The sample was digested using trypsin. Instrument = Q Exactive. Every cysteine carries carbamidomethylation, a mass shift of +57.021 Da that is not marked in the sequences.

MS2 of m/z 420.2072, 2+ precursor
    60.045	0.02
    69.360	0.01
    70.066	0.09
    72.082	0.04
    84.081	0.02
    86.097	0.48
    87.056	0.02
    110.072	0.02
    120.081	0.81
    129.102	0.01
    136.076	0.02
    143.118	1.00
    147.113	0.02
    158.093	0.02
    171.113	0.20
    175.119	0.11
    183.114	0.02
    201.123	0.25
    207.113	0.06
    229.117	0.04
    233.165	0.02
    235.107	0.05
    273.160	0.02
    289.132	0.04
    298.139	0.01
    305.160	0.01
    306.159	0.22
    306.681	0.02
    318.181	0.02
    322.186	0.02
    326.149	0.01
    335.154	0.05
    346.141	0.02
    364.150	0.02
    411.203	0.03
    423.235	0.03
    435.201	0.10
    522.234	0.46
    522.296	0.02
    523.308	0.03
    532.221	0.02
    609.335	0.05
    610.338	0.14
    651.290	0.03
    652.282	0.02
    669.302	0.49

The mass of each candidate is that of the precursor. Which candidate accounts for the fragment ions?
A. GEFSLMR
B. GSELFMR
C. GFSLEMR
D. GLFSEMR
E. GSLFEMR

GLFSEMR, labeled D. Ion matches (b and y): 2 for A, 2 for B, 3 for C, 8 for D and 3 for E.

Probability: 98%
Ions assigned: 175.119 (y1) | 306.159 (y2) | 435.201 (y3) | 522.234 (y4) | 669.302 (y5) | 335.154 (y5 2+) | 171.113 (b2) | 318.181 (b3) | 158.093 (y1-NH3) | 289.132 (y2-NH3) | 651.290 (y5-H2O) | 652.282 (y5-NH3) | 326.149 (y5-H2O 2+) | 143.118 (a2) | 411.203 (precursor-H2O 2+) | 207.113 (FS-CO internal) | 235.107 (FS internal) | 346.141 (FSE-H2O internal) | 364.150 (FSE internal) | 60.045 (S immonium) | 86.097 (L/I immonium) | 120.081 (F immonium)